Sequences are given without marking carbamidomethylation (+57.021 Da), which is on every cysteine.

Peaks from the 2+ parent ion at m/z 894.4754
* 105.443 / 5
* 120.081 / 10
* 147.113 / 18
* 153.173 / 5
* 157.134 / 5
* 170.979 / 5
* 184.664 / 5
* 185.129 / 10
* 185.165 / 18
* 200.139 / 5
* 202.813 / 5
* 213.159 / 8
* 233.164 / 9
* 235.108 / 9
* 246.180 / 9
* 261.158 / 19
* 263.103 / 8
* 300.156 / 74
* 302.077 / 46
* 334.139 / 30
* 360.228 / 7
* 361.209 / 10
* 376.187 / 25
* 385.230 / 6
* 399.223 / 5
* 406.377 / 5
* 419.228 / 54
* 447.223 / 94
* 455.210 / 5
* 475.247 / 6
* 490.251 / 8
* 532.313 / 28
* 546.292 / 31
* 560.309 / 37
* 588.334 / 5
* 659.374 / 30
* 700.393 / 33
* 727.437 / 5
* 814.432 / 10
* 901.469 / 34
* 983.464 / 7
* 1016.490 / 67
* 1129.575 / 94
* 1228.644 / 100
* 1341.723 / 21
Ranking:
1) IADFIVLDSNPLEDVK (99%)
Modifications: none
Elemental formula: C81H130N18O27
Cleavages seen: 13 of 15
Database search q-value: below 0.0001
From protein: Amidohydrolase (BSQ49_05870, A0A3S6QP13)
Residues: 363-378
Observed mass: 1786.936 Da
Fragment annotation: 147.113 (y1+), 246.180 (y2+), 361.209 (y3+), 490.251 (y4+), 700.393 (y6+), 814.432 (y7+), 901.469 (y8+), 1016.490 (y9+), 1129.575 (y10+), 1228.644 (y11+), 1341.723 (y12+), 185.129 (b2+), 300.156 (b3+), 447.223 (b4+), 560.309 (b5+), 659.374 (b6+), 157.134 (a2+), 419.228 (a4+), 532.313 (a5+), 185.165 (int IV-CO), 213.159 (int IV), 233.164 (int FI-CO), 235.108 (int DF-CO), 261.158 (int FI), 263.103 (int DF), 334.139 (int ADF), 360.228 (int FIV), 376.187 (int DFI), 120.081 (Imm-F)

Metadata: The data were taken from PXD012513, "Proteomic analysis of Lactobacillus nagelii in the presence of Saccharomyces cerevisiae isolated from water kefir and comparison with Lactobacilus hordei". Experimental condition: organism: Liquorilactobacillus hordei; strain: TMW 1.1822; material: whole culture cells; treatment: none (single culture); time: 10 hour; medium: water kefir medium. The protein sample was treated with trypsin for digestion. Fragmentation: HCD; instrument: Q Exactive HF.